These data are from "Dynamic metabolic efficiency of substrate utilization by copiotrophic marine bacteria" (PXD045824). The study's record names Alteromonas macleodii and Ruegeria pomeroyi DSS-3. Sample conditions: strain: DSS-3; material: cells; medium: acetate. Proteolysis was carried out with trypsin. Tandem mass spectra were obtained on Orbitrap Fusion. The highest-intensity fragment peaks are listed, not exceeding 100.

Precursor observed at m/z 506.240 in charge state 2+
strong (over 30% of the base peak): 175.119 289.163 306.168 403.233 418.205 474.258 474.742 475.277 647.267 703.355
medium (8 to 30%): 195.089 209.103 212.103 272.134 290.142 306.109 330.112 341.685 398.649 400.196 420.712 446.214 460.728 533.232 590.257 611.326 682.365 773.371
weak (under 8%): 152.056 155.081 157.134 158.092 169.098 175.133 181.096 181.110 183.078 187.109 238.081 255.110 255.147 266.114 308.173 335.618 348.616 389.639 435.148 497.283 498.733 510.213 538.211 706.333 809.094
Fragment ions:
155.081  a2
158.092  y1-NH3
175.119  y1
181.110  int. AH-CO
183.078  b2
209.103  int. AH
266.114  b3-CH4SO
272.134  y2-H2O
290.142  y2
306.168  y5^2+
330.112  b3
341.685  y6^2+
403.233  y3
510.213  a5
538.211  b5
611.326  y5
682.365  y6
First choice: [-17.0265]-QAM[+15.9949]AHAIDR
Estimated probability: 90%
Modified residues: cyclisation to pyroglutamate on the N-terminus and oxidation on M3
Monoisotopic mass: 1010.4604 Da
Cleavages seen: 7 of 8
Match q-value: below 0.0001
Precursor neutral mass: 1010.465 Da